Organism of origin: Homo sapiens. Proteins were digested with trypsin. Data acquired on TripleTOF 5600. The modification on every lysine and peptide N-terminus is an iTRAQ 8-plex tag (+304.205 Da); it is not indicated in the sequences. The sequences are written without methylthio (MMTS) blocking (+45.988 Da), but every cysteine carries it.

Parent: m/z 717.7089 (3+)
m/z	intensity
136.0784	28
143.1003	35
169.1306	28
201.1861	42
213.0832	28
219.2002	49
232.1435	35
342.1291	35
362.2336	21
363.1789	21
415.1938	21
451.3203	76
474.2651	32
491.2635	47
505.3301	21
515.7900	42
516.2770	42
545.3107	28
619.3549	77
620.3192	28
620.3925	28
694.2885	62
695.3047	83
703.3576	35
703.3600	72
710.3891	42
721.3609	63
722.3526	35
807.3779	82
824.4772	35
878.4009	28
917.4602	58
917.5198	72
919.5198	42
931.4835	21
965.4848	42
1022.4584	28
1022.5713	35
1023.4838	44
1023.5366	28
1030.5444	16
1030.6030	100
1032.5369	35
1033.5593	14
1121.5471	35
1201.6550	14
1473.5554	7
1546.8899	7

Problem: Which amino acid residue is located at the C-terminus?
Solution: R, arginine.

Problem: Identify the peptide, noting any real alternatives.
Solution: GEETPVIVGSALCALEGR (almost certain)

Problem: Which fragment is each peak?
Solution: 232.1435 is y(2), 362.2336 is b(1), 474.2651 is y(4), 545.3107 is y(5), 620.3192 is b(3), 694.2885 is y(6), 703.3576 is b(4)-H2O, 721.3609 is b(4), 807.3779 is y(7), 1022.4584 is y(10), 1121.5471 is y(11)

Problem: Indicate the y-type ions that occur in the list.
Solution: y2, y4, y5, y6, y7, y10 and y11.

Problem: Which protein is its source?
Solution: Elongation factor Tu, mitochondrial (TUFM, P49411), residues 213 to 230.

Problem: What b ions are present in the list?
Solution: b1, b3 and b4.

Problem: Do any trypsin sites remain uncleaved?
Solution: No site was missed.